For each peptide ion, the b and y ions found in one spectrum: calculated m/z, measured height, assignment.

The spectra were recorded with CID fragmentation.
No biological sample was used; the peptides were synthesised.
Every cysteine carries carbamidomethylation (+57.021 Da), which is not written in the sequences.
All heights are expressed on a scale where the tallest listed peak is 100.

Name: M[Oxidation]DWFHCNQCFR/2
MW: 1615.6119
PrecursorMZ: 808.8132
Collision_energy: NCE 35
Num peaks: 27
263.0696 4 b2
322.1874 3 y2
367.1418 2 b5²⁺
447.1571 1 b6²⁺
449.1489 23 b3
482.2180 9 y3
504.1786 3 b7²⁺
511.2082 28 y7²⁺
568.2078 4 b8²⁺
584.7424 6 y8²⁺
596.2173 7 b4
610.2766 8 y4
648.2231 3 b9²⁺
677.7820 100 y9²⁺
724.3195 22 y5
733.2762 20 b5
735.2955 7 y10²⁺
884.3502 50 y6
893.3069 6 b6
1007.3499 3 b7
1021.4091 57 y7
1135.4084 5 b8
1168.4775 20 y8
1295.4391 3 b9
1354.5568 1 y9
1442.5074 6 b10
1469.5837 1 y10

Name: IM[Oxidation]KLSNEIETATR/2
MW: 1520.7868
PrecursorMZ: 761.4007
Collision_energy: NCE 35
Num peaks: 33
261.1267 8 b2
276.1666 5 y2
347.2037 4 y3
352.1940 1 b6²⁺
389.2217 11 b3
410.2140 1 y7²⁺
448.2514 20 y4
467.2354 1 y8²⁺
502.3058 15 b4
510.7515 1 y9²⁺
537.7786 1 b9²⁺
567.2935 1 y10²⁺
577.2940 20 y5
588.3025 1 b10²⁺
589.3378 6 b5
623.8210 1 b11²⁺
631.3409 70 y11²⁺
674.3448 1 b12²⁺
690.3781 25 y6
703.3807 5 b6
704.8586 29 y12²⁺
819.4207 14 y7
832.4233 6 b7
933.4636 21 y8
945.5074 6 b8
1020.4956 100 y9
1074.5499 10 b9
1133.5797 64 y10
1175.5977 3 b10
1246.6348 4 b11
1261.6747 34 y11
1347.6825 2 b12
1408.7101 1 y12

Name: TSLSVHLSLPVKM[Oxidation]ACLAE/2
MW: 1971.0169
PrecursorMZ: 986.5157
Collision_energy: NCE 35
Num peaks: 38
302.1711 1 b3
332.1816 1 y3
389.2031 1 b4
488.2715 2 b5
492.2122 5 y4
518.2953 2 b10²⁺
563.2494 5 y5
574.2961 1 y10²⁺
625.3304 15 b6
631.8770 1 b12²⁺
674.3542 1 y12²⁺
705.3947 2 b13²⁺
710.2848 12 y6
738.4145 35 b7
740.9133 4 b14²⁺
742.8836 13 y13²⁺
792.4178 4 y14²⁺
820.9286 26 b15²⁺
825.4465 34 b8
838.3798 20 y7
877.4706 60 b16²⁺
892.4759 10 y16²⁺
935.9919 2 y17²⁺
938.5306 100 b9
1034.5009 97 y9
1035.5834 35 b10
1134.6517 47 b11
1147.5850 19 y10
1234.6171 45 y11
1262.7467 12 b12
1347.7010 21 y12
1409.7821 3 b13
1480.8192 13 b14
1484.7600 19 y13
1583.8284 1 y14
1640.8499 2 b15
1753.9340 1 b16
1824.9711 1 b17

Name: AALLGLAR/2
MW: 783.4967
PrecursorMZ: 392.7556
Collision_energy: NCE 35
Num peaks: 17
143.0815 6 b2
175.1190 2 y1
208.6344 1 y4²⁺
246.1561 7 y2
256.1656 28 b3
265.1765 1 y5²⁺
321.7185 39 y6²⁺
357.2371 1 y7²⁺
359.2401 9 y3
369.2496 58 b4
416.2616 100 y4
426.2711 7 b5
529.3456 39 y5
539.3552 6 b6
610.3923 3 b7
642.4297 23 y6
713.4669 1 y7

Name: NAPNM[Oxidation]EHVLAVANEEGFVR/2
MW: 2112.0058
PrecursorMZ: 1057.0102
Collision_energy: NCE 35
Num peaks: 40
397.1830 2 b4
421.2558 1 y3
478.2773 7 y4
544.2184 1 b5
546.2776 1 y10²⁺
547.2584 1 b10²⁺
596.7926 1 b11²⁺
602.8196 1 y11²⁺
607.3198 7 y5
632.3112 11 b12²⁺
652.3539 2 y12²⁺
673.2610 2 b6
689.3326 2 b13²⁺
720.8834 3 y13²⁺
736.3624 4 y6
753.8539 1 b14²⁺
785.4046 1 y14²⁺
810.3199 7 b7
850.4053 12 y7
909.3883 14 b8
921.4424 42 y8
964.4702 100 y17²⁺
999.9887 12 y18²⁺
1020.5109 27 y9
1022.4724 19 b9
1091.5480 31 y10
1093.5095 29 b10
1192.5779 15 b11
1204.6321 46 y11
1263.6150 7 b12
1303.7004 15 y12
1377.6580 2 b13
1440.7594 13 y13
1506.7006 4 b14
1569.8020 3 y14
1635.7432 3 b15
1692.7646 1 b16
1716.8374 1 y15
1830.8802 1 y16
1938.9015 3 b18

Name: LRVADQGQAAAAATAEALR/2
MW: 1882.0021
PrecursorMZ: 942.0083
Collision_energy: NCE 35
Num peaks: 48
270.1924 1 b2
288.2030 1 y2
359.2401 6 y3
369.2609 1 b3
437.2431 1 y9²⁺
440.2980 4 b4
470.2540 1 b9²⁺
488.2827 1 y4
505.7725 1 b10²⁺
508.2802 1 y11²⁺
541.2911 1 b11²⁺
555.3250 84 b5
559.3198 2 y5
572.3094 1 y12²⁺
600.8202 1 y13²⁺
612.3282 1 b13²⁺
660.3675 4 y6
664.8495 1 y14²⁺
683.3835 4 b6
698.3706 1 b15²⁺
731.4046 5 y7
740.4050 2 b7
757.8815 1 y16²⁺
762.8919 1 b16²⁺
798.4105 1 b17²⁺
802.4418 7 y8
807.4157 1 y17²⁺
854.9525 1 b18²⁺
868.4636 5 b8
873.4789 9 y9
885.4663 2 y18²⁺
944.5160 1 y10
1010.5378 4 b10
1015.5531 8 y11
1081.5748 5 b11
1143.6117 3 y12
1152.6119 5 b12
1200.6332 11 y13
1223.6492 6 b13
1324.6968 2 b14
1328.6917 100 y14
1395.7339 2 b15
1443.7186 4 y15
1514.7557 3 y16
1524.7765 13 b16
1595.8136 2 b17
1613.8242 5 y17
1708.8977 8 b18

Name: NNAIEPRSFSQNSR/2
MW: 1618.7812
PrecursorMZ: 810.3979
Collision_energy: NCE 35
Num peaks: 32
229.0931 1 b2
262.1510 1 y2
300.1302 8 b3
376.1939 1 y3
413.1961 2 y7²⁺
413.2143 2 b4
491.2467 1 y8²⁺
504.2525 1 y4
515.2593 1 b9²⁺
539.7731 100 y9²⁺
542.2569 1 b5
591.2845 3 y5
604.2944 2 y10²⁺
622.8046 1 b11²⁺
639.3097 1 b6
660.8364 2 y11²⁺
696.3549 7 y12²⁺
723.3420 1 b13²⁺
738.3529 4 y6
753.3764 4 y13²⁺
795.4108 8 b7
825.3849 9 y7
882.4428 1 b8
981.4861 1 y8
1029.5112 2 b9
1078.5388 4 y9
1116.5432 1 b10
1207.5814 1 y10
1244.6018 2 b11
1320.6655 1 y11
1358.6448 1 b12
1445.6768 2 b13

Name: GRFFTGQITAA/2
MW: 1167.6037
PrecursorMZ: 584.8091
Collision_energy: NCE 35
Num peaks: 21
214.1299 1 b2
262.1397 9 y3
305.1608 1 b5²⁺
361.1983 1 b3
375.2238 6 y4
454.2429 4 b8²⁺
503.2824 2 y5
504.7667 36 b9²⁺
508.2667 6 b4
540.2853 100 b10²⁺
556.2984 1 y10²⁺
560.3038 4 y6
609.3143 6 b5
661.3515 3 y7
666.3358 1 b6
794.3944 12 b7
808.4199 1 y8
907.4785 31 b8
955.4883 2 y9
1008.5261 17 b9
1079.5632 1 b10